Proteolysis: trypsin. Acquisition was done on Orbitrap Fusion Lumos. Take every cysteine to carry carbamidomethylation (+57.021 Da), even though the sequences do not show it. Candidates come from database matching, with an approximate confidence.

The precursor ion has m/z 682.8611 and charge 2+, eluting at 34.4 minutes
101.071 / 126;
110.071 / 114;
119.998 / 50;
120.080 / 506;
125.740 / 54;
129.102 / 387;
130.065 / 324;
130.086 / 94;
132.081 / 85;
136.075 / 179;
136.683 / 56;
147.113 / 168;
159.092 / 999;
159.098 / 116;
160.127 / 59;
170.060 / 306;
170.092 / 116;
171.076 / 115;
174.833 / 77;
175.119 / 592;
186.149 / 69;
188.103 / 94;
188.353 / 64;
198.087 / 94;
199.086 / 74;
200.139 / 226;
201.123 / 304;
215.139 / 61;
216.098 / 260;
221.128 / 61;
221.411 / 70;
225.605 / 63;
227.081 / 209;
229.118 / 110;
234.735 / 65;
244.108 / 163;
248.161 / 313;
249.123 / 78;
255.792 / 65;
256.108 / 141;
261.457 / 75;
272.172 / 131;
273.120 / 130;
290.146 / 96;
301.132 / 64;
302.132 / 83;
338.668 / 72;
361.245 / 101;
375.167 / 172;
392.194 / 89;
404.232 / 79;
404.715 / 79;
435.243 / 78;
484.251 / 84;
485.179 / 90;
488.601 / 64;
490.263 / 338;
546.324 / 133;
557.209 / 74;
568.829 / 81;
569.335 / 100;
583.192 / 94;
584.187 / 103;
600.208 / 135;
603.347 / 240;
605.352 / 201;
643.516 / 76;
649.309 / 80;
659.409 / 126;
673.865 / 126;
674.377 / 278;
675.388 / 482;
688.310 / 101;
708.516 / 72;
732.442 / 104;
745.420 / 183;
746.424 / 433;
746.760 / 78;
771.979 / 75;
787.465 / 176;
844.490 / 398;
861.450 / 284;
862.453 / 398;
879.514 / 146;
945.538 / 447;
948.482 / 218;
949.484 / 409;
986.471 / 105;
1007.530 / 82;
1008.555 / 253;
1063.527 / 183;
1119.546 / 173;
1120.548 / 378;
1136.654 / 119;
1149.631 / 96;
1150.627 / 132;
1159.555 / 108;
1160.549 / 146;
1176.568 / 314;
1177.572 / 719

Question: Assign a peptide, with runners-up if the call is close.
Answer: QSGFTGGAINAITK 0.99

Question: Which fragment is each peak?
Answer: y1 147.113; y2 248.161; y3 361.245; y5 546.324; y6 659.409; y8 787.465; y9 844.490; y10 945.538; y12 1149.631; b2 216.098; b3 273.120; y1-H2O 129.102; y1-NH3 130.086; b2-H2O 198.087; b8-H2O 688.310; b11-H2O 986.471; a1 101.071; a2 188.103; immonium F 120.080; y12 13C 1150.627
Probable second peptide in the scan: WGGNSDAALSIDR (2+), giving y1 175.119; b2 244.108; y2 290.146; b3 301.132; y4 490.263; y5 603.347; y7 745.420